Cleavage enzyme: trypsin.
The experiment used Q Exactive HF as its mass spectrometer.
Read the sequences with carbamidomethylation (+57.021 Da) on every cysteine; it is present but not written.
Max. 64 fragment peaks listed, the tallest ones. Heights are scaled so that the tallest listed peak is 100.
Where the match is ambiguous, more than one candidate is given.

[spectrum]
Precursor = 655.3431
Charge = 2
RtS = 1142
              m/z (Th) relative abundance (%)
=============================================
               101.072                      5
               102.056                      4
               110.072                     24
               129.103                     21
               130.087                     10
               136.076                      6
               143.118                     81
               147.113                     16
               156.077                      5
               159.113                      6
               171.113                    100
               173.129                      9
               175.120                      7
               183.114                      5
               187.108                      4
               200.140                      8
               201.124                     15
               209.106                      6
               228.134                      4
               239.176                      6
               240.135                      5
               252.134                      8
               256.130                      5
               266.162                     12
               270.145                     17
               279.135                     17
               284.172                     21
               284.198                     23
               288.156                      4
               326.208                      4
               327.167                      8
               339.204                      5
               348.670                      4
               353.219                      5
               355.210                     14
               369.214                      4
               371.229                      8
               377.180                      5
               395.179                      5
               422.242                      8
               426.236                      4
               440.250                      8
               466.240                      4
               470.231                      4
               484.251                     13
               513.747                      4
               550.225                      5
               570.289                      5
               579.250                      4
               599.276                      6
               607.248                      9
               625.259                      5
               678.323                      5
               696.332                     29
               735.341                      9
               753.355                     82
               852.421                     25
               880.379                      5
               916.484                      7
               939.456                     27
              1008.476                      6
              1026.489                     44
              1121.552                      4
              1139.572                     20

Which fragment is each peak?
147.11 y1 | 284.17 y2 | 355.21 y3 | 484.25 y4 | 599.28 y5 | 696.33 y6 | 348.67 y6++ | 753.36 y7 | 377.18 y7++ | 852.42 y8 | 939.46 y9 | 470.23 y9++ | 1026.49 y10 | 513.75 y10++ | 1139.57 y11 | 570.29 y11++ | 171.11 b2 | 284.20 b3 | 371.23 b4 | 129.10 y1-H2O | 130.09 y1-NH3 | 266.16 y2-H2O | 466.24 y4-H2O | 678.32 y6-H2O | 735.34 y7-H2O | 1008.48 y10-H2O | 1121.55 y11-H2O | 353.22 b4-H2O | 440.25 b5-H2O | 143.12 a2 | 159.11 SV-CO internal | 173.13 LS-CO internal | 183.11 LS-H2O internal | 187.11 SV internal | 201.12 LS internal | 209.11 AH internal | 270.15 LSS-H2O internal | 288.16 LSS internal | 550.23 PN(deam)EAH internal | 102.06 E immonium | 110.07 H immonium

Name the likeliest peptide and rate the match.
1. AVLSSVGPN(deam)EAHK [99%]